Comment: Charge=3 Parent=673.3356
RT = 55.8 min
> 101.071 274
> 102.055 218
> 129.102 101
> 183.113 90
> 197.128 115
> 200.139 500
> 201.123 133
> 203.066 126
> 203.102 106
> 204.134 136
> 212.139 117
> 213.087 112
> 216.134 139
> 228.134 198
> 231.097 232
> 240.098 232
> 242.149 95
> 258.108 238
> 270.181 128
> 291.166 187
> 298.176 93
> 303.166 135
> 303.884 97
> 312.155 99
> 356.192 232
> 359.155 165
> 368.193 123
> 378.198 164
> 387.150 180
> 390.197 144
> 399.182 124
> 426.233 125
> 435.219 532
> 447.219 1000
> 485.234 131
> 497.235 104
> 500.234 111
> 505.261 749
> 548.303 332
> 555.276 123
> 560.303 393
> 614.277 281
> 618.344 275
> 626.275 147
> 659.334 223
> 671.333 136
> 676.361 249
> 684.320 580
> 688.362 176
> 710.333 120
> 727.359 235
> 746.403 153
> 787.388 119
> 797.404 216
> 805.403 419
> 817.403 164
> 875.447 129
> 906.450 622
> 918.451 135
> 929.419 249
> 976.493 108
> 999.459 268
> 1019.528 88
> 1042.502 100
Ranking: {"NLQEEISDLTEQIAETGK": "99%"}
Modifications: none | Calculated mass: 2016.9851 Da | Error: -0.1 ppm | Explained intensity: 34% | Protein: Myosin-13 (MYH13, Q9UKX3)
Peak assignments: Q immonium (101.071), E immonium (102.055), y1-H2O (129.102), a2 (200.139), y2 (204.134), b2 (228.134), b3 (356.192), internal TEQ (359.155), internal QEE (387.150), b4 (485.234), internal LQEE (500.234), y5 (505.261), b5 (614.277), y6 (618.344), b6-NH3 (710.333), b6 (727.359), y7 (746.403), y8 (875.447), b8 (929.419), y9 (976.493), b9 (1042.502)

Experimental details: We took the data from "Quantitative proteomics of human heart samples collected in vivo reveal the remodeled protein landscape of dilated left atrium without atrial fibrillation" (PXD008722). Source organism: Homo sapiens. Recorded for this sample: material: right atrium biopsy; clinical group: mitral valve regurgitation; fraction: 9. Proteins were proteolysed with trypsin. Measured on Q Exactive (HCD).